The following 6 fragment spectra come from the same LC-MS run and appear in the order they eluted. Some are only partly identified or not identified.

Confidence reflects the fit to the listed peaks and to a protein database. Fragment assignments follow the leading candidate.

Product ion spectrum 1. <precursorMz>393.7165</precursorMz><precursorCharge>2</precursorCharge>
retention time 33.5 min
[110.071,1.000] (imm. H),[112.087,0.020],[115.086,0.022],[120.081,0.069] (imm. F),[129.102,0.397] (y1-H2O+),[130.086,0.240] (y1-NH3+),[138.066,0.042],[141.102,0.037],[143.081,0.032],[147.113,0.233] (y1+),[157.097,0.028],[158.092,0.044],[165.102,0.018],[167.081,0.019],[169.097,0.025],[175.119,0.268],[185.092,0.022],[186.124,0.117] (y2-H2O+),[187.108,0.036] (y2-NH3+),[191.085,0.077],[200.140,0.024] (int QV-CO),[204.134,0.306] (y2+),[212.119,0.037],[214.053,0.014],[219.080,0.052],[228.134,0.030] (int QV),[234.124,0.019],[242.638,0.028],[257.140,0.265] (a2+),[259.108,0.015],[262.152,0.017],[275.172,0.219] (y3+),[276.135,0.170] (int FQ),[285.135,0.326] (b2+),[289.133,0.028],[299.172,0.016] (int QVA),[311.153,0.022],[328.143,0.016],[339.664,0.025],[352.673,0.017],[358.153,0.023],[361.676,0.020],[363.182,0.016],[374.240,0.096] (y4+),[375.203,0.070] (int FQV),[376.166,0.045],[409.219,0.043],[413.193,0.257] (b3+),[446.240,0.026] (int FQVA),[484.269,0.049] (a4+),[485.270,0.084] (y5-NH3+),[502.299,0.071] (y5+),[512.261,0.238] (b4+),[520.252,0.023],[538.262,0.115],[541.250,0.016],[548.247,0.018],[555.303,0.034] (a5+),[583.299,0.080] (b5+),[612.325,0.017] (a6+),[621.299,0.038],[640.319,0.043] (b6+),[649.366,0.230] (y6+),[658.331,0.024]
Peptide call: HFQVAGK, very strong
Matched intensity: 78%; Cleavages seen: 6 of 6; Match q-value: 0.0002

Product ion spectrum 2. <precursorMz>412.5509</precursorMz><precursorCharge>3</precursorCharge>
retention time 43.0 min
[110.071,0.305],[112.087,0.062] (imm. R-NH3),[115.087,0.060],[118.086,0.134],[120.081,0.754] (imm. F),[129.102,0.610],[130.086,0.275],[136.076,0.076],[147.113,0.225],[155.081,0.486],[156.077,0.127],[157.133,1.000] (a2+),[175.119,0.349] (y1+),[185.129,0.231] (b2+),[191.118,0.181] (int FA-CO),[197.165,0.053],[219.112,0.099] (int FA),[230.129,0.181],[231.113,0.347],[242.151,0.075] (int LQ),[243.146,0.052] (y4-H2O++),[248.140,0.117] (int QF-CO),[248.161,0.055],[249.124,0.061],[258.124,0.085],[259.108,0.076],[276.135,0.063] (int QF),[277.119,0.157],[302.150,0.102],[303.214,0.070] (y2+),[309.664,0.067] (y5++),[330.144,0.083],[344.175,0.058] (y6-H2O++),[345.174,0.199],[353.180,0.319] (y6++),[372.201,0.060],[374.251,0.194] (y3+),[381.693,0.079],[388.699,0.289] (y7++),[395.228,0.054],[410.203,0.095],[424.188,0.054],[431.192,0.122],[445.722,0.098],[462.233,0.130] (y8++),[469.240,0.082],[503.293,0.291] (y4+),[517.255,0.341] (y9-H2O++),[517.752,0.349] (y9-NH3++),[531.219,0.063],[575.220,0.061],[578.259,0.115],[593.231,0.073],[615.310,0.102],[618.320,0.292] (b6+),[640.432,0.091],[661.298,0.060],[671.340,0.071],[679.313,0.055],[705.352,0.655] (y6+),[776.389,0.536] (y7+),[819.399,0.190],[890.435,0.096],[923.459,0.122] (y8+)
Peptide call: ALQFASDEAKR, very strong
Matched intensity: 56%; Cleavages seen: 9 of 10; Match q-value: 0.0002

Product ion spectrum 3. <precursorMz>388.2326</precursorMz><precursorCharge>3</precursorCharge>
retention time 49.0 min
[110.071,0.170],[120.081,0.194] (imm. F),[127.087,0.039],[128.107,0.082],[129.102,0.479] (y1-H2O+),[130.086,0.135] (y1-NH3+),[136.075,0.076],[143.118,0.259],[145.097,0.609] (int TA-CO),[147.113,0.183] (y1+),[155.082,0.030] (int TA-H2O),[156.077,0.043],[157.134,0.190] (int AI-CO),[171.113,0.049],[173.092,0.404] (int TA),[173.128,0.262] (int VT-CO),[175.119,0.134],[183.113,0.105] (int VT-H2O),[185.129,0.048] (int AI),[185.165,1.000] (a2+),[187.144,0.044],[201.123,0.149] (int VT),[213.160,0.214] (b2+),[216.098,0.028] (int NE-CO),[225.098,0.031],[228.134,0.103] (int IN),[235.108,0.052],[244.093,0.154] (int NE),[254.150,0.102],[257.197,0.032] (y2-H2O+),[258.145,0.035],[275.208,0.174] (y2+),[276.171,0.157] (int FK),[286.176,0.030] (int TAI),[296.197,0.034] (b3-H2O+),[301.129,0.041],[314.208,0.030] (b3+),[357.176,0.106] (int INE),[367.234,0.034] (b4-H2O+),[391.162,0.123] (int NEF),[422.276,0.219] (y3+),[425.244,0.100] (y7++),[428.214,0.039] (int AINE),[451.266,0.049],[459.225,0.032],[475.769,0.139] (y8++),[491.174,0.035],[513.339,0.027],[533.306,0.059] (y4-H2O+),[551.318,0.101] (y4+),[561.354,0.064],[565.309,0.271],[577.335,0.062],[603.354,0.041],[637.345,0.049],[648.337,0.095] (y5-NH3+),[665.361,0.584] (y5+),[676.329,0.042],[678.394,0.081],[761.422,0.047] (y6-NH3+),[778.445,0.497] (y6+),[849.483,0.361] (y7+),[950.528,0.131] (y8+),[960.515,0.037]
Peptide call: IVTAINEFKK, very strong
Matched intensity: 79%; Cleavages seen: 8 of 9; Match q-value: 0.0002

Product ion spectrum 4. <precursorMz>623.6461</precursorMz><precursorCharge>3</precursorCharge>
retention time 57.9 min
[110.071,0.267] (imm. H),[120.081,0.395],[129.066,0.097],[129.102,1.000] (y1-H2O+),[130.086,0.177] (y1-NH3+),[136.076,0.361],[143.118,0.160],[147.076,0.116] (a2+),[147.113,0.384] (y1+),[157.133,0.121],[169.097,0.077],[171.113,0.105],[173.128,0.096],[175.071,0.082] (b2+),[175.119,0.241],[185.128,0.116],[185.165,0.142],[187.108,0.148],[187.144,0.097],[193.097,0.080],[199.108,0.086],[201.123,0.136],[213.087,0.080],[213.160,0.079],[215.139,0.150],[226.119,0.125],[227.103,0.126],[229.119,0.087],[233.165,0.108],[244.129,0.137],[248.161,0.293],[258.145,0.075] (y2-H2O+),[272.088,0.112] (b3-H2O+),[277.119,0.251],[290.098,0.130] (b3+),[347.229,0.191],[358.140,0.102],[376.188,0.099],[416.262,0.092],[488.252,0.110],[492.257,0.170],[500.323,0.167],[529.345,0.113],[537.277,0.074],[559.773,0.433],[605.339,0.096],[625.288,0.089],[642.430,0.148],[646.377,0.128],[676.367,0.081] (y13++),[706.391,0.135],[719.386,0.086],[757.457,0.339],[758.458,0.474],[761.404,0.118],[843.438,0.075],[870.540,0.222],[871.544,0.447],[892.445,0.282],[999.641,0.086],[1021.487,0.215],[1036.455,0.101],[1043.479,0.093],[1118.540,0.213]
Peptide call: SSDVEAGLGEHGLEVLEK, weak

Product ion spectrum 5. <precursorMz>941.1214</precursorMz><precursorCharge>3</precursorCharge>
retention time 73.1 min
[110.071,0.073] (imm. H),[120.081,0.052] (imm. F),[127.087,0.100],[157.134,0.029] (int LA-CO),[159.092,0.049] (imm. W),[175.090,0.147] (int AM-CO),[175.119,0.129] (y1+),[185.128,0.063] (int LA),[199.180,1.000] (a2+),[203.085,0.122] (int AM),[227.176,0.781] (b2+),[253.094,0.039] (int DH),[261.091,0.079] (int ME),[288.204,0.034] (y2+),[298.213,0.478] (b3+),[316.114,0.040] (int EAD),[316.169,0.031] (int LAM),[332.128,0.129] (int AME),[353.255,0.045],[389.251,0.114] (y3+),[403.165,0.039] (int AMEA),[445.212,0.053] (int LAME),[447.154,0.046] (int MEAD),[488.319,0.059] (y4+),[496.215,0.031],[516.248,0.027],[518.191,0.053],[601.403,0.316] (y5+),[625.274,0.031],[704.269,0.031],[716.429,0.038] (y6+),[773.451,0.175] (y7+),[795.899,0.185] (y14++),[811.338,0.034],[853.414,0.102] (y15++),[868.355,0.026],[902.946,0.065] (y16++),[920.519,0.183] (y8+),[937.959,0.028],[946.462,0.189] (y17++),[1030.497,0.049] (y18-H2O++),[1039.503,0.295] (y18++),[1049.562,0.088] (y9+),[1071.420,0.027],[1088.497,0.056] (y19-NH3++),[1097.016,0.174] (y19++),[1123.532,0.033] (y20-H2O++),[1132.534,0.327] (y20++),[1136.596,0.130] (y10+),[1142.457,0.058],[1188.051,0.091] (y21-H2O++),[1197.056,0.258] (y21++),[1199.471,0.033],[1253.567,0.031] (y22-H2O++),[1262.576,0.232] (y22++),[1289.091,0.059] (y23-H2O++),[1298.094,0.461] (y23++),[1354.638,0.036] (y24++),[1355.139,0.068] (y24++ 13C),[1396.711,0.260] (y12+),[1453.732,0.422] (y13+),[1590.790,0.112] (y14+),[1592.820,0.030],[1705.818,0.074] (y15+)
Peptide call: LLAMEADWSVDHGPYSEFGDLVTLR, very strong
Matched intensity: 94%; Cleavages seen: 23 of 24; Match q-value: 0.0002

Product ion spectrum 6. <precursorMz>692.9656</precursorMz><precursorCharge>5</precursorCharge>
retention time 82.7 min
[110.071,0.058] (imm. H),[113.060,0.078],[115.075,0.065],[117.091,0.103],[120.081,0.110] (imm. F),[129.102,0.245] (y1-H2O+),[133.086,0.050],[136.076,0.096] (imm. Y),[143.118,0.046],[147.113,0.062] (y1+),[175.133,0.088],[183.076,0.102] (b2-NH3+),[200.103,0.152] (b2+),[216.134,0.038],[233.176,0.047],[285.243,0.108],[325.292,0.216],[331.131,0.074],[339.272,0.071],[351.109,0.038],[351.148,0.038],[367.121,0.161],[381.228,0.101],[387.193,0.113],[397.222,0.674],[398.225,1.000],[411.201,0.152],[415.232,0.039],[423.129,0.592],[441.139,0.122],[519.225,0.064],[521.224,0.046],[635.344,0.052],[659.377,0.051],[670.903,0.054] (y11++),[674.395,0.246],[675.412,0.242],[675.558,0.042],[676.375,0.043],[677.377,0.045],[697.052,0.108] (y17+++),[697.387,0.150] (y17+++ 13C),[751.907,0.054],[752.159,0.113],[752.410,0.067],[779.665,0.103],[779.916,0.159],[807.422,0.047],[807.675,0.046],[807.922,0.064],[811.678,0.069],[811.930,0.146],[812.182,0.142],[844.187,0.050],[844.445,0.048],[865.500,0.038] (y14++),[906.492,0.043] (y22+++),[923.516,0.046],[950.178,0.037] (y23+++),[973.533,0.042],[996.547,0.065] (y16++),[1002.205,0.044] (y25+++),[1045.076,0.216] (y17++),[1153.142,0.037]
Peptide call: AQEQGVMHYISKPFDLFELRDVVRDLLNK, strong
Matched intensity: 21%; Cleavages seen: 9 of 28; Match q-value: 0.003

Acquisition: The digest was prepared with trypsin. MS2 spectra: HCD, acquired on Orbitrap Exploris 480.